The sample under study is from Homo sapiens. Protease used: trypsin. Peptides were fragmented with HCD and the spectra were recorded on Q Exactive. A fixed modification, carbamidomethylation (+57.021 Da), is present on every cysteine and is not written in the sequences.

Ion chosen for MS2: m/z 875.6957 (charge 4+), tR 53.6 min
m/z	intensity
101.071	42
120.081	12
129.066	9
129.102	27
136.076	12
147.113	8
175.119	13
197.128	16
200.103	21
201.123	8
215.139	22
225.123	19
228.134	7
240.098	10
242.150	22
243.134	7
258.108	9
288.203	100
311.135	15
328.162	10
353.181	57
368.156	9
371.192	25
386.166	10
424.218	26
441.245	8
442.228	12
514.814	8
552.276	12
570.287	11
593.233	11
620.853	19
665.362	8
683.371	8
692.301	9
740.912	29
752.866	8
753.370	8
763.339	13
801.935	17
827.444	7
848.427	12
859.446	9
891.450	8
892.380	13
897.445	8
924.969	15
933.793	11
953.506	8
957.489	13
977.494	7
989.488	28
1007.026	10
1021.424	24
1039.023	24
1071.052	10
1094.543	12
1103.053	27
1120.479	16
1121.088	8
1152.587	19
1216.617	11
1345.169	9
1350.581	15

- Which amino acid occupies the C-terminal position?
  Arginine, written R.

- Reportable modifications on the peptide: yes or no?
  Affirmative: oxidation on M17.

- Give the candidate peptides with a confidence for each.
  ELQAQLQEQQVQVEMDM[Oxidation]SKPDLTAALRDIR
How sure: very high

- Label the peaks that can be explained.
    175.12 y1
  288.20 y2
  514.81 y9^2
  620.85 y11^2
  801.94 y14^2
  859.45 y15^2
  924.97 y16^2
  989.49 y17^2
  1039.02 y18^2
  1103.05 y19^2
  1152.59 y20^2
  1216.62 y21^2
  1345.17 y23^2
  977.49 y25^3
  243.13 b2
  371.19 b3
  442.23 b4
  570.29 b5
  683.37 b6
  827.44 y15-64^2
  957.49 y17-64^2
  1007.03 y18-64^2
  1071.05 y19-64^2
  1094.54 y19-17^2
  225.12 b2-18
  353.18 b3-18
  424.22 b4-18
  552.28 b5-18
  665.36 b6-18
  215.14 a2
  200.10 internal-QA
  228.13 internal-QV
  240.10 internal-QE-18
  242.15 internal-LQ
  258.11 internal-QE
  328.16 internal-QAQ
  368.16 internal-QEQ-18
  386.17 internal-QEQ
  441.25 internal-LQAQ
  101.07 imm. Q

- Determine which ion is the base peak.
  m/z: 288.203 | Ion: y2 | Description: the last 2 residues (IR), charge 1+

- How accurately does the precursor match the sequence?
  Compared with the calculated m/z (875.6934), the error amounts to +2.6 ppm.